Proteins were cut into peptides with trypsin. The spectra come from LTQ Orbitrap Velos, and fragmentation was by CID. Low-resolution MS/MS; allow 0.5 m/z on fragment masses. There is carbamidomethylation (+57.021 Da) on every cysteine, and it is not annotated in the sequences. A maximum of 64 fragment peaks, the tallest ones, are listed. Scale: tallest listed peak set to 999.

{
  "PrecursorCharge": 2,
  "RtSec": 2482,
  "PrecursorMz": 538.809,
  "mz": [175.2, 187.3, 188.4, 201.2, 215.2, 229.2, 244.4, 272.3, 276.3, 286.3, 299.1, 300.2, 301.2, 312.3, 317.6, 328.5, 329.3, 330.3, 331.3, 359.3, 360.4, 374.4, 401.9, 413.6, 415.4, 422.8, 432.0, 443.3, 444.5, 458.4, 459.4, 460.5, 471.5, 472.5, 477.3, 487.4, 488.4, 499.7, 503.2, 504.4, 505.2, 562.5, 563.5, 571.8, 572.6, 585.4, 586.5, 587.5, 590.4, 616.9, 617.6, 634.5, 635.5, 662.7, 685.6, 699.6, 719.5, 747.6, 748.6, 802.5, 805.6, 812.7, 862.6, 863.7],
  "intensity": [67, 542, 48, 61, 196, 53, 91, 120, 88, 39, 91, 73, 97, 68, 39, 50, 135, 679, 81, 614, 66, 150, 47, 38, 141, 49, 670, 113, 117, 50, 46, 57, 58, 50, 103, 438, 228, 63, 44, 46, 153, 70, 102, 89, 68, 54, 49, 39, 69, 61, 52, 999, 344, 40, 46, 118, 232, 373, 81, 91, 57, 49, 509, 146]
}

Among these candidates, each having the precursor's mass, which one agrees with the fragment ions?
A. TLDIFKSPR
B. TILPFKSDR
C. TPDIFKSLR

Option A. The counts of b and y ions that match are 17 for A, 8 for B and 3 for C.

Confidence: confident, 99%
Annotated peaks: 175.2 is y1 +R; 272.3 is y2 +P; 359.3 is y3 +S; 487.4 is y4 +K; 244.4 is y4 2+; 634.5 is y5 +F; 747.6 is y6 +I; 374.4 is y6 2+; 862.6 is y7 +D; 432.0 is y7 2+; 215.2 is b2 +TL; 330.3 is b3 +D; 443.3 is b4 +I; 590.4 is b5 +F; 805.6 is b7 +KS; 312.3 is b3-H2O; 187.3 is a2; 415.4 is a4; 360.4 is y3 iso1; 635.5 is y5 iso1; 748.6 is y6 iso1; 863.7 is y7 iso1